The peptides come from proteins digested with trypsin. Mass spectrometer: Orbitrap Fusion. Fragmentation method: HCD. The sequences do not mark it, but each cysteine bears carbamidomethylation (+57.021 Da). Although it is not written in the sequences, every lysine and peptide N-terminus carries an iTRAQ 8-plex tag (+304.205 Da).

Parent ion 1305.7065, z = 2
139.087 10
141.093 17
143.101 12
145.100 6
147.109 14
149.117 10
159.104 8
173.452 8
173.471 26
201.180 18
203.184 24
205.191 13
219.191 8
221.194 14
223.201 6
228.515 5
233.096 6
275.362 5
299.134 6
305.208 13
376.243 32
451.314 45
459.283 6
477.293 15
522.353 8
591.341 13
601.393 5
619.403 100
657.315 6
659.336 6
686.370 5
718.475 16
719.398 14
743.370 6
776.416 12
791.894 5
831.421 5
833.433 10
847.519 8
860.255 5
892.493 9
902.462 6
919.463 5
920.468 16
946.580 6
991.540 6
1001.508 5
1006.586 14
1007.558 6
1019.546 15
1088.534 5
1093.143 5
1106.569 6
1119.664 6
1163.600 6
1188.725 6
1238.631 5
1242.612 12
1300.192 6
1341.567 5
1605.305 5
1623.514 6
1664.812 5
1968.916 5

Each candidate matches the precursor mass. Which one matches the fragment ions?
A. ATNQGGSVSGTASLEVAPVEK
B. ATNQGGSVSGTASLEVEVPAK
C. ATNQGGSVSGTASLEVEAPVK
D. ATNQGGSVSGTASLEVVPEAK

Answer: B

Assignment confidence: 99%
Peak annotations: 376.243 = b1, 451.314 = y1, 459.283 = b2-H2O, 477.293 = b2, 522.353 = y2, 591.341 = b3, 601.393 = y3-H2O, 619.403 = y3, 718.475 = y4, 719.398 = b4, 776.416 = b5, 833.433 = b6, 847.519 = y5, 902.462 = b7-H2O, 920.468 = b7, 946.580 = y6, 991.540 = a8, 1001.508 = b8-H2O, 1019.546 = b8, 1106.569 = b9, 1163.600 = b10, 1188.725 = y8, 1664.812 = b15